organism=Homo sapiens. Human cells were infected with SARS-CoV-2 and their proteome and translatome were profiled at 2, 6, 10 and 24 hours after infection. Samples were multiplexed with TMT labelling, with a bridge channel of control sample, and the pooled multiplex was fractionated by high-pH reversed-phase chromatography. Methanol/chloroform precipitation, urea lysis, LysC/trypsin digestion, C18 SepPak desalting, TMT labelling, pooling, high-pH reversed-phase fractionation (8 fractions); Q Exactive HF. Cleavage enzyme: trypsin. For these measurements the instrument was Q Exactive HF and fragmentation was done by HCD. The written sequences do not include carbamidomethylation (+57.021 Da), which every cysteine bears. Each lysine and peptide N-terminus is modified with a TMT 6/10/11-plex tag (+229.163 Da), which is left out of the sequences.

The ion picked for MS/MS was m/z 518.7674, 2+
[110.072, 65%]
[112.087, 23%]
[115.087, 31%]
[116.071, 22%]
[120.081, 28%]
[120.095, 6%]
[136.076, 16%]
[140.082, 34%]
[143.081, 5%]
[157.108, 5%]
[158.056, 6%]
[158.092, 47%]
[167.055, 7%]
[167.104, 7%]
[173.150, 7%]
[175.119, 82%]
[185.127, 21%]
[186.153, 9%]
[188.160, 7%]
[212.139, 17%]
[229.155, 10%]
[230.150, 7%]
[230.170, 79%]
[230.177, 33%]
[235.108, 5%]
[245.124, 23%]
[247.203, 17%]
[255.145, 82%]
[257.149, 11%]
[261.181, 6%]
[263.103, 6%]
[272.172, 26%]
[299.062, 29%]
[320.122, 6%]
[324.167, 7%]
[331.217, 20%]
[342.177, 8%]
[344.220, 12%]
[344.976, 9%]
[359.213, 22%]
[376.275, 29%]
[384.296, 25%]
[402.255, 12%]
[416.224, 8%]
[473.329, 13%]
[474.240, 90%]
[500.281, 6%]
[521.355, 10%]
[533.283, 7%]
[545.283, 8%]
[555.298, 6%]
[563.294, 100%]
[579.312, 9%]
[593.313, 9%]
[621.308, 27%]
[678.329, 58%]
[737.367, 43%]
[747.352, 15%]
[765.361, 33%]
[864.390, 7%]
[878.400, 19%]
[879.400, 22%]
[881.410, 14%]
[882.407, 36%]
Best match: EDFGSPR
Reliability: confident
Modified residues: only the fixed ones
Chemical formula: C42[13C]4H70N11[15N]O15
Calculated monoisotopic mass: 1035.5188 Da
Error: +1.4 ppm
Matched intensity: 56%
Cleavages seen: 6 of 6
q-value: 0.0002
Taxon: Homo sapiens
Neutral mass: 1035.520 Da
Annotation: 112.09 imm R-NH3 | 120.08 imm F | 157.11 y1-H2O | 158.09 y1-NH3 | 175.12 y1 | 230.17 whole tag | 235.11 internal DF-CO | 255.15 y2-NH3 | 263.10 internal DF | 272.17 y2 | 320.12 internal DFG | 331.22 a1 | 342.18 y3-NH3 | 359.21 b1 | 416.22 y4 | 474.24 b2 | 545.28 y5-H2O | 563.29 y5 | 593.31 a3 | 621.31 b3 | 678.33 b4 | 737.37 a5 | 747.35 b5-H2O | 765.36 b5